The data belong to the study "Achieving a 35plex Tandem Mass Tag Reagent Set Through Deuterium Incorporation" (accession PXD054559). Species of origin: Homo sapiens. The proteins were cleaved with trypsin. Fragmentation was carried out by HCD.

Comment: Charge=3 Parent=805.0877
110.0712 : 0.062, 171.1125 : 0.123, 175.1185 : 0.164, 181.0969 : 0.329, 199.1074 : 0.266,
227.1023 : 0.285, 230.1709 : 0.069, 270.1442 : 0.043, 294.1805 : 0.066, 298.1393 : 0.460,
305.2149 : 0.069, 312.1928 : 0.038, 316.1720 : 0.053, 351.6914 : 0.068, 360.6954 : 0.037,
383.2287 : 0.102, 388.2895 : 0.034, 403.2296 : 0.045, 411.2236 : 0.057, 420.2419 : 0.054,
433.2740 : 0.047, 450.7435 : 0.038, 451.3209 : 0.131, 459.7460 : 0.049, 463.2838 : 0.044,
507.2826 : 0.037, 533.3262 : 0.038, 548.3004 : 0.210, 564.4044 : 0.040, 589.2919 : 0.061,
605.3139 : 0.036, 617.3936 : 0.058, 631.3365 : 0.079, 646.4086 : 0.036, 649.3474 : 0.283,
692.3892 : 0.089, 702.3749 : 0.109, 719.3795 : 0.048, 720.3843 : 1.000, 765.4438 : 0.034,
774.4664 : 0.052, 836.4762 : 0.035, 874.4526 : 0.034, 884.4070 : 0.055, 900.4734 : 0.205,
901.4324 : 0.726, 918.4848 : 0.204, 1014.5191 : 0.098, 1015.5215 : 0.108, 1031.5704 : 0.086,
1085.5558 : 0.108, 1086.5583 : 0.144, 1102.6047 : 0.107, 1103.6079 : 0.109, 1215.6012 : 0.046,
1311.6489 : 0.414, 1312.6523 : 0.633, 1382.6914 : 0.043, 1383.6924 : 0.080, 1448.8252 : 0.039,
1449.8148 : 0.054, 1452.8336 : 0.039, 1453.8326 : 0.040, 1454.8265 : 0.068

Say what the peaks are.
- 175.1185: y1 +R
- 403.2296: y3 +VE
- 589.2919: y5 +GE
- 901.4324: y8 +PSQ
- 1014.5191: y9 +L
- 1085.5558: y10 +A
- 1311.6489: y12 +PE
- 1382.6914: y13 +A
- 433.2740: b2 +[TMTpro]-GA
- 548.3004: b3 +D
- 649.3474: b4 +T
- 720.3843: b5 +A
- 918.4848: b7 +PT
- 1031.5704: b8 +L
- 1102.6047: b9 +A
- 884.4070: y8-NH3
- 874.4526: y17-NH3²⁺
- 631.3365: b4-H2O
- 702.3749: b5-H2O
- 900.4734: b7-H2O
- 692.3892: a5
- 171.1125: internal PT-CO
- 181.0969: internal PT-H2O
- 199.1074: internal PT
- 227.1023: internal PE
- 270.1442: internal TAP
- 294.1805: internal PTL-H2O
- 298.1393: internal APE
- 312.1928: internal PTL
- 383.2287: internal APTL
- 411.2236: internal LAPE
- 305.2149: whole tag
- 1015.5215: y9 M+1
- 1086.5583: y10 M+1
- 1103.6079: b9 M+1
- 1312.6523: y12 M+1

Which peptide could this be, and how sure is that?
[TMTpro]-GADTAPTLAPEALPSQGEVER (prob. 0.99)

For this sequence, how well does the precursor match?
Using the theoretical m/z of 805.0892, one obtains an error of -1.8 ppm.